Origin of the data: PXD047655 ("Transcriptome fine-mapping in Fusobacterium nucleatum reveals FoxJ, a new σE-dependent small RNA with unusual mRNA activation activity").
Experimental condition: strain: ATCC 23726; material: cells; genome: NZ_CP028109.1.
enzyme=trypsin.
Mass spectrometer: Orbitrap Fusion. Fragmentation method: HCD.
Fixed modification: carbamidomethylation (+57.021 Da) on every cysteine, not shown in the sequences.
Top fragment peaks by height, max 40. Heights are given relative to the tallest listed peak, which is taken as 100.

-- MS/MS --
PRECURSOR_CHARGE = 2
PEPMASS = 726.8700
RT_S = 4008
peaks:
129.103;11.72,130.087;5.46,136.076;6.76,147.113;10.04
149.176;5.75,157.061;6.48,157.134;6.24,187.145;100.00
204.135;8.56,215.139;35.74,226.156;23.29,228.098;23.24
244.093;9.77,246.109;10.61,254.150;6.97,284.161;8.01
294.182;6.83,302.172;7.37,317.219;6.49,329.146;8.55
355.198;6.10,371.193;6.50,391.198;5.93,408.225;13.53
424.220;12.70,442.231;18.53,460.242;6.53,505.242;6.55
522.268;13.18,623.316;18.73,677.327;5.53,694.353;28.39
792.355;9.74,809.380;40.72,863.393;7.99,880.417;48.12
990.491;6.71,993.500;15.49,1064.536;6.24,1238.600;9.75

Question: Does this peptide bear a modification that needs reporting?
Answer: Yes, it carries deamidation on N8.

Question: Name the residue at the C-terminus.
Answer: Residue: lysine (K).

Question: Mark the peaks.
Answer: 187.145 a2 | 880.417 y8 | 809.380 y7 | 215.139 b2 | 694.353 y6 | 228.098 int. SSA-18 | 623.316 y5 | 442.231 b5-18 | 993.500 y9 | 408.225 y3 | 522.268 y4 | 129.103 y1-18 | 246.109 int. SSA | 147.113 y1 | 1238.600 y12 | 792.355 y7-17 | 284.161 b3-18 | 863.393 y8-17 | 302.172 b3 | 294.182 y2 | 505.242 y4-17 | 460.242 b5 | 371.193 b4-18 | 1064.536 y10 | 391.198 y3-17 | 677.327 y6-17 | 130.087 y1-17

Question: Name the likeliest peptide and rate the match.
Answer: TLSSAIAN(deam)ATNNFK
Posterior probability: 98%
Could also be: none close

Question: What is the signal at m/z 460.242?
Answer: The peak at m/z 460.242 is b5: the first 5 residues (TLSSA), charge 1+.

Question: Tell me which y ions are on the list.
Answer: y1, y2, y3, y4, y5, y6, y7, y8, y9, y10 and y12.

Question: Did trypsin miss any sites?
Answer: Missed cleavages: none.